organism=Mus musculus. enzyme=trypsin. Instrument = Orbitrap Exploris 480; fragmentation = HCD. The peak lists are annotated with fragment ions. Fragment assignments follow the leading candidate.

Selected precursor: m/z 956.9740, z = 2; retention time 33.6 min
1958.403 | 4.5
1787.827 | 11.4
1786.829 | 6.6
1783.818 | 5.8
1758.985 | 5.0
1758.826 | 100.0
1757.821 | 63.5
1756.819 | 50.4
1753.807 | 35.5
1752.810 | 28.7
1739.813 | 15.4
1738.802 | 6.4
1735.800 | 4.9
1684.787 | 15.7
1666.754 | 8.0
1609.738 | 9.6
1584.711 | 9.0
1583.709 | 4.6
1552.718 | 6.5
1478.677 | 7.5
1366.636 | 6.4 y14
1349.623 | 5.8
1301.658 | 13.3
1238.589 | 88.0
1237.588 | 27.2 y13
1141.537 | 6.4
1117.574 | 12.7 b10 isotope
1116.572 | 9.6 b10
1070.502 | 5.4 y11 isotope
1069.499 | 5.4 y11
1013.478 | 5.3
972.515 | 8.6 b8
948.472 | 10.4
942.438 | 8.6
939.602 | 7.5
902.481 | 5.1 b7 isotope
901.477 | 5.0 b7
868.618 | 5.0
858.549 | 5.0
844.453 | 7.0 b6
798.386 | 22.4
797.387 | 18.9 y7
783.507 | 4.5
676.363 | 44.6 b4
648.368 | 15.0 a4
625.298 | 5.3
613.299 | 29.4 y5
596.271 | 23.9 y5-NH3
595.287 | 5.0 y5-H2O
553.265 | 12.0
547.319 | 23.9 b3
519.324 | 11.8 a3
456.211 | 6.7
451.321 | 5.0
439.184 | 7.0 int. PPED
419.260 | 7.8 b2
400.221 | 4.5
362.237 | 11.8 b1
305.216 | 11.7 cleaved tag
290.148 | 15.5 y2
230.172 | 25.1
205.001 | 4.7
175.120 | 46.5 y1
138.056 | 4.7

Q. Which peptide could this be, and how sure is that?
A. [+304.2071]-GGQEPAGAGSPSPPEDR (confidence 0.99)

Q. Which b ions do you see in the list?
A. b1, b2, b3, b4, b6, b7, b8 and b10.